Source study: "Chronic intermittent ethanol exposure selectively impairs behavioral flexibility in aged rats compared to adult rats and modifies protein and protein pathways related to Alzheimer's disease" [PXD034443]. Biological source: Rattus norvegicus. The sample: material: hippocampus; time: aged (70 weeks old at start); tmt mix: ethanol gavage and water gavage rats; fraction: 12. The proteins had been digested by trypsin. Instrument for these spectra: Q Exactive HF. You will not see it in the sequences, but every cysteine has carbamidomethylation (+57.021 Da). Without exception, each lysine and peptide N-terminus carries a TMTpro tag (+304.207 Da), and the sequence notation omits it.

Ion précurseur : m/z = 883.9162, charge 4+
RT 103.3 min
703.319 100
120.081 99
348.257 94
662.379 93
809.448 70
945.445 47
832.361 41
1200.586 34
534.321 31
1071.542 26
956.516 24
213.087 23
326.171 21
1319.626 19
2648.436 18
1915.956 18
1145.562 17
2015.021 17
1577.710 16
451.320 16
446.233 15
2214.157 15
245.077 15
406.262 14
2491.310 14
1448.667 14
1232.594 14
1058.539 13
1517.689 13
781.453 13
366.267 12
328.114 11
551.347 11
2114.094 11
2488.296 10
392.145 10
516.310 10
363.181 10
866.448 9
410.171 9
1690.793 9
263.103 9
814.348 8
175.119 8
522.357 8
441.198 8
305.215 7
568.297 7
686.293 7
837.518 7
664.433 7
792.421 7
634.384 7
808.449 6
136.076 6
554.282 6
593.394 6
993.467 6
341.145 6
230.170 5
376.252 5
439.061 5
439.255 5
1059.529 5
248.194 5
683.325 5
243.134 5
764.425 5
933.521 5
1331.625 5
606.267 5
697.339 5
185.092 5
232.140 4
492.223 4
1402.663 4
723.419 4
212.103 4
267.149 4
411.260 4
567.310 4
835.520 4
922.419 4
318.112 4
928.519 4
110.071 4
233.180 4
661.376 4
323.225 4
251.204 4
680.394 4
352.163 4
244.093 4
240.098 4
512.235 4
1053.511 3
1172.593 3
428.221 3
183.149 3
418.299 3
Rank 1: TQQFFDEMADPDLLEESSSLLEPNEMGR (confidence 99%)
Monoisotopic mass: 3531.6346 Da
Precursor error: +0.3 ppm
Backbone bonds with an ion: 25 of 27
Protein match: V-type proton ATPase 116 kDa subunit a 1 (Atp6v0a1, P25286)
Position in protein: 135-162
Precursor neutral mass: 3531.636 Da
Residues the ladder does not order: P11-L13
Fragment ions: 175.119 y1 | 232.140 y2 | 363.181 y3 | 492.223 y4 | 606.267 y5 | 703.319 y6 | 352.163 y6^2+ | 832.361 y7 | 945.445 y8 | 1058.539 y9 | 1145.562 y10 | 1232.594 y11 | 1319.626 y12 | 1448.667 y13 | 1577.710 y14 | 1690.793 y15 | 406.262 b1 | 534.321 b2 | 662.379 b3 | 809.448 b4 | 956.516 b5 | 1071.542 b6 | 1200.586 b7 | 1331.625 b8 | 1402.663 b9 | 1517.689 b10 | 686.293 y6-17 | 814.348 y7-18 | 516.310 b2-18 | 792.421 b4-17 | 634.384 a3 | 781.453 a4 | 928.519 a5 | 1172.593 a7 | 185.092 DP-28 internal | 212.103 PN internal | 213.087 DP internal | 243.134 LE internal | 244.093 NE internal | 245.077 DE internal | 263.103 FD internal | 318.112 MAD internal | 326.171 PDL internal | 328.114 DPD internal | 341.145 EPN internal | 392.145 FDE internal | 410.171 FFD internal | 439.255 PDLL internal | 441.198 DPDL internal | 568.297 PDLLE internal | 697.339 PDLLEE internal | 120.081 imm. F | 305.215 whole tag